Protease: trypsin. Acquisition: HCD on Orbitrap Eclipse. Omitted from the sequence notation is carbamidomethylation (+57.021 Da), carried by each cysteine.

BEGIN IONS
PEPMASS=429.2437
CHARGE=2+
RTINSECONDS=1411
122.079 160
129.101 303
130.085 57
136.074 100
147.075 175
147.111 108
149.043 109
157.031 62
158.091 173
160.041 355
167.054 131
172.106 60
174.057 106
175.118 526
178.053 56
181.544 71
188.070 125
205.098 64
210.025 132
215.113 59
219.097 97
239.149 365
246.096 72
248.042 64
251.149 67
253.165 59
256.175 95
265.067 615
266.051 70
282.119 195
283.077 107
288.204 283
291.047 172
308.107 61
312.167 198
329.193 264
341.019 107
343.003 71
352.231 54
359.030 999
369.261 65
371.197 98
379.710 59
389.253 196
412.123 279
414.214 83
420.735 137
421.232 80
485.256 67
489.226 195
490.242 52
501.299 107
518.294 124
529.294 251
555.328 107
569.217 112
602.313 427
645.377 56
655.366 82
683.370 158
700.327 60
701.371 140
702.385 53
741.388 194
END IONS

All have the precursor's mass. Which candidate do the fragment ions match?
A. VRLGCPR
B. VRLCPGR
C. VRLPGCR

B: VRLCPGR. Per candidate, the matched b and y ions number 7 for A, 9 for B and 7 for C.

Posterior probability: 98%
Assigned peaks:
- 158.091: y1-NH3
- 175.118: y1
- 215.113: y2-NH3
- 239.149: b2-NH3
- 256.175: b2
- 312.167: y3-NH3
- 329.193: y3
- 352.231: b3-NH3
- 369.261: b3
- 371.197: y6-NH3++
- 379.710: y6++
- 420.735: parent-NH3++
- 489.226: y4
- 501.299: a4
- 529.294: b4
- 602.313: y5
- 683.370: b6
- 741.388: y6-NH3